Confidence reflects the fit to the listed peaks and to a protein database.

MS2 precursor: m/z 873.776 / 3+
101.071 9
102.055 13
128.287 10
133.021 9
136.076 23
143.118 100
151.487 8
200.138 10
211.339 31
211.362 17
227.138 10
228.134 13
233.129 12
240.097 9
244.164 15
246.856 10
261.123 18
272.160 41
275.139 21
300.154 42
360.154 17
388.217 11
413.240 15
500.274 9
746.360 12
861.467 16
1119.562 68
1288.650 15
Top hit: (cam)-IELSSSQQTEINLPYITADASGPK, doubtful, 35%
Identified fragments: 244.164 -> y2, 388.217 -> y4, 746.360 -> y8, 1119.562 -> y11, 300.154 -> b2, 413.240 -> b3, 500.274 -> b4, 227.138 -> y2-NH3, 143.118 -> a1, 272.160 -> a2, 200.138 -> internal IN-CO, 228.134 -> internal IN, 233.129 -> internal PY-CO, 261.123 -> internal PY, 101.071 -> Imm-Q, 102.055 -> Imm-E, 136.076 -> Imm-Y

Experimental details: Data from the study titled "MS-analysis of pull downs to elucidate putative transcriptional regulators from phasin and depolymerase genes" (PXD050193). Species of origin: Cupriavidus necator H16. Conditions of this sample: strain: Re2058/pCB113 (derived from H16); material: promoter pull-down eluate from crude protein extract; medium: mineral salts medium with canola oil and urea; treatment: promoter DNA pull-down. Protein digestion was performed with trypsin. Mass spectrometer used: Q Exactive HF. Multiply charged fragments may be listed at their singly charged m/z, since the data were charge-deconvoluted.